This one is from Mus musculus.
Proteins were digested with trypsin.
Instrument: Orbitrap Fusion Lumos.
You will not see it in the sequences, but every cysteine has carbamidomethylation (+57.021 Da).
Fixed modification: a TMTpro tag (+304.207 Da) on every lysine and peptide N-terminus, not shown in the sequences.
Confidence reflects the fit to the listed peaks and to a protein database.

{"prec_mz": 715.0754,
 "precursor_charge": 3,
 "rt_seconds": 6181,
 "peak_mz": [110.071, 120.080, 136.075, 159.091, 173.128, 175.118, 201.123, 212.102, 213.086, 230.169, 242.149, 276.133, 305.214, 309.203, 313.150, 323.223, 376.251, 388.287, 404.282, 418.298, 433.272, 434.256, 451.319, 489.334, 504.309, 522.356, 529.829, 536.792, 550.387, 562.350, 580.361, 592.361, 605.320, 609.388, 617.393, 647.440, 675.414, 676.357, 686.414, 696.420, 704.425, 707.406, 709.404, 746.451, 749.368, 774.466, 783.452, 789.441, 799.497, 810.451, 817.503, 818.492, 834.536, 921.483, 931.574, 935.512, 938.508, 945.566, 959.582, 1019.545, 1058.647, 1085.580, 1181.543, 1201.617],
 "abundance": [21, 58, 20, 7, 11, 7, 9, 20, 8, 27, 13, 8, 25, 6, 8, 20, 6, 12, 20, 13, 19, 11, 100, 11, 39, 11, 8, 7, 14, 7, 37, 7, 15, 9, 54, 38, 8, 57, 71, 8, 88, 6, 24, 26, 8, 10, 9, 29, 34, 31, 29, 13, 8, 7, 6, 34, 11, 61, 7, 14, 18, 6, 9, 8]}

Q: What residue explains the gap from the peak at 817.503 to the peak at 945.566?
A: The interval measures 128.063 and matches glutamine (Q), residue mass 128.059.

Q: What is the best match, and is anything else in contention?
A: QALSLQLFQTEEK
ID confidence: 90%

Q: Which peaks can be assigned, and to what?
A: y1 451.32, y2 580.36, y3 709.40, y4 810.45, y5 938.51, y6 1085.58, b1 433.27, b2 504.31, b3 617.39, b4 704.43, b5 817.50, b6 945.57, b7 1058.65, y2-H2O 562.35, y5-NH3 921.48, b4-H2O 686.41, b5-H2O 799.50, int. LS-CO 173.13, int. LS 201.12, int. LQ 242.15, int. FQ 276.13, imm. F 120.08, intact tag 305.21

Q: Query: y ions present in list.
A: y1, y2, y3, y4, y5 and y6.

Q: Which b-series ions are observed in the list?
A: b1, b2, b3, b4, b5, b6 and b7.

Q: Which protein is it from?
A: Zinc finger CCCH-type with G patch domain-containing protein (Zgpat, Q8VDM1), residues 433 to 445.

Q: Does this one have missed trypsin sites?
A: The peptide contains none.